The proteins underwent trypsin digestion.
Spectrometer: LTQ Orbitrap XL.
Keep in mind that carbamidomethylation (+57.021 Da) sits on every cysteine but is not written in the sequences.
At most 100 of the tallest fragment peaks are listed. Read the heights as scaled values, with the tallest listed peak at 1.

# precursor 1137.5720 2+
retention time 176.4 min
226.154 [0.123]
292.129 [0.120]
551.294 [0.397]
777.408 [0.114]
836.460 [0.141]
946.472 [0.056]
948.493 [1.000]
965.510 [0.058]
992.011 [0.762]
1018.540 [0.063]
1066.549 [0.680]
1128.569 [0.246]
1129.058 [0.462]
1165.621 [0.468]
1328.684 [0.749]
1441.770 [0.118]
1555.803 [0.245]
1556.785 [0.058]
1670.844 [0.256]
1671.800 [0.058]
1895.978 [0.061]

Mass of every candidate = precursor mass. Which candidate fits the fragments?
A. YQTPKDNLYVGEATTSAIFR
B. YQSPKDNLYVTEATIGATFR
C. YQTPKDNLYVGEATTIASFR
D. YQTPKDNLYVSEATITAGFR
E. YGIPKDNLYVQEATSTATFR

YQSPKDNLYVTEATIGATFR (B).

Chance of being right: 99%
Interpreted peaks:
226.15  int. PK
292.13  b2+
551.29  y5+
836.46  y8+
946.47  b8+
948.49  y17++
965.51  y9+
992.01  y18++
1066.55  y10+
1128.57  precursor-H2O++
1129.06  precursor-NH3++
1165.62  y11+
1328.68  y12+
1441.77  y13+
1555.80  y14+
1670.84  y15+
1895.98  y17+